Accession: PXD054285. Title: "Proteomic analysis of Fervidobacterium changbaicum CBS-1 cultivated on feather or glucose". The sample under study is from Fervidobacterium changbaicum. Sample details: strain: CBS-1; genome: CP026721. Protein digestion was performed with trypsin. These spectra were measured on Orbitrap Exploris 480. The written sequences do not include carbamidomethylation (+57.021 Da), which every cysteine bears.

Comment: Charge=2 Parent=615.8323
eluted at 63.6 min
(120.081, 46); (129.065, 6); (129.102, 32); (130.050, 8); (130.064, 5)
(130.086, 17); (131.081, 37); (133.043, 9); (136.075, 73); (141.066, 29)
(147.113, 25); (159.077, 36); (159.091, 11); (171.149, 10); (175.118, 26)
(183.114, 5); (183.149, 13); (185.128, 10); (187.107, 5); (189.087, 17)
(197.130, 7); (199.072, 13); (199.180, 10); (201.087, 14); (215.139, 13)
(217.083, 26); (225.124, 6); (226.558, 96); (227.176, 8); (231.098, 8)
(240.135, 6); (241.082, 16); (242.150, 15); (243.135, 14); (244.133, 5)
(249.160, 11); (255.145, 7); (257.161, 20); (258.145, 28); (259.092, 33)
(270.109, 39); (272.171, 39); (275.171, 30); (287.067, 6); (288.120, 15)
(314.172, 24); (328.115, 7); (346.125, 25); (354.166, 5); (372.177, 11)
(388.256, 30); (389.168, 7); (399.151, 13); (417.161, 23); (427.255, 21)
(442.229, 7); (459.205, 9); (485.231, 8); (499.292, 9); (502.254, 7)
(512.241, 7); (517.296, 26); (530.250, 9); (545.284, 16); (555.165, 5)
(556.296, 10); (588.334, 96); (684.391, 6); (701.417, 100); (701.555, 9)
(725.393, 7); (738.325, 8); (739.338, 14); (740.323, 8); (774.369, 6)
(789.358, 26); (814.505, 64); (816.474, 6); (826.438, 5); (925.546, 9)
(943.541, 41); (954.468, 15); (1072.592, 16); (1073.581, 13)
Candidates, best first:
1. ASEELLAELQK (prob. 99%)
Elemental formula: C53H91N13O20
Calculated monoisotopic mass: 1229.6503 Da
Precursor error: -0.2 ppm
Share of listed intensity explained: 66%
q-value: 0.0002
Protein: Large ribosomal subunit protein bL9 (rplI, A0ABX5QRL1)
Location: 64-74
Species: Fervidobacterium changbaicum
Precursor neutral mass: 1229.650 Da
Annotated peaks: 701.417 y6, 588.334 y5, 814.505 y7, 943.541 y8, 270.109 b3-H2O, 131.081 a2, 159.077 b2, 259.092 EE internal, 129.102 y1-H2O, 275.171 y2, 388.256 y3, 141.066 b2-H2O, 258.145 y2-NH3, 217.083 SE internal, 517.296 y4, 346.125 SEE internal, 147.113 y1, 314.172 LAE internal, 417.161 b4, 427.255 ELLA internal, 257.161 y2-H2O, 130.086 y1-NH3, 189.087 SE-CO internal, 241.082 EE-H2O internal, 1072.592 y9, 242.150 LQ internal, 288.120 b3, 243.135 EL internal, 201.087 AE internal, 215.139 EL-CO internal, 399.151 b4-H2O, 199.072 SE-H2O internal, 372.177 EEL internal, 185.128 LA internal, 199.180 LL-CO internal, 499.292 y4-H2O, 530.250 b5, 925.546 y8-H2O, 231.098 EE-CO internal, 227.176 LL internal, 328.115 SEE-H2O internal, 442.229 AELQ internal, 389.168 a4, 512.241 b5-H2O, 502.254 a5, 684.391 y6-NH3, 225.124 EL-H2O internal, 354.166 EEL-H2O internal